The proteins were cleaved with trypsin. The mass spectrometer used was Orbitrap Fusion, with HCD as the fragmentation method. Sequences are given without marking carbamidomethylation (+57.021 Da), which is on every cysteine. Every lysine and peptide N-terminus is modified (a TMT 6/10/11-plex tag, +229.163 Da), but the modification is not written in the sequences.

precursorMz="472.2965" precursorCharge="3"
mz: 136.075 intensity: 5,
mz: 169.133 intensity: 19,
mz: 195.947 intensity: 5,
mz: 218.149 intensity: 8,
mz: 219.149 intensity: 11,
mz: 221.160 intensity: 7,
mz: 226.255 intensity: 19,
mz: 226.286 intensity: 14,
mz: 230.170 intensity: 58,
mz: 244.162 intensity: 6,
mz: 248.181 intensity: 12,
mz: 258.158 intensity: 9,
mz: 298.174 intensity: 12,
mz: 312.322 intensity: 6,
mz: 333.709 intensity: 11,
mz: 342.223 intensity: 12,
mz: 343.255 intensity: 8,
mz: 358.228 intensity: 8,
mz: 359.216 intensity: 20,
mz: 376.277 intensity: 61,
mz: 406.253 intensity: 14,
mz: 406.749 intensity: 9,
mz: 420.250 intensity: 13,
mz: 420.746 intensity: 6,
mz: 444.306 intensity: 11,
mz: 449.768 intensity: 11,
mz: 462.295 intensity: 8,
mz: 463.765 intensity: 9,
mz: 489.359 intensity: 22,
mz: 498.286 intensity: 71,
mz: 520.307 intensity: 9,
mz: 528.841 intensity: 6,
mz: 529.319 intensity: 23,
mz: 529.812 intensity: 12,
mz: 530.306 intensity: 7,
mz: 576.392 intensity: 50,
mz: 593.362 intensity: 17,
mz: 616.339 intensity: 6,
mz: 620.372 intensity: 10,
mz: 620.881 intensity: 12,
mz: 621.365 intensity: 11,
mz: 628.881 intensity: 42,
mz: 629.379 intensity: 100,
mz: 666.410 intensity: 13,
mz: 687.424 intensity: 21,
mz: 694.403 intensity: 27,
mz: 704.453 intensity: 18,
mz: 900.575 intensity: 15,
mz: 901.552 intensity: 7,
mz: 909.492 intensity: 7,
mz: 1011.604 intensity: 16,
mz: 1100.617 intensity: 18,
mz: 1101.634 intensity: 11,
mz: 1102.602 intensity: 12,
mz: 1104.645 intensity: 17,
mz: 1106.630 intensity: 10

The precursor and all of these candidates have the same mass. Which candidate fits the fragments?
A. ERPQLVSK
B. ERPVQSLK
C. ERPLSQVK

It is B, ERPVQSLK. b and y ions matched to peaks: 6 for A, 11 for B and 7 for C.

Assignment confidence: very strong
What each peak is: 498.286 (b2-NH3), 376.277 (y1), 230.170 (cleaved tag), 576.392 (y3), 694.403 (b4-NH3), 489.359 (y2), 687.424 (y4-NH3), 359.216 (b1), 704.453 (y4), 900.575 (y6), 420.250 (b5++), 298.174 (b3-NH3++), 463.765 (b6++), 520.307 (b7++), 258.158 (b2++), 909.492 (b6-NH3), 528.841 (y7++)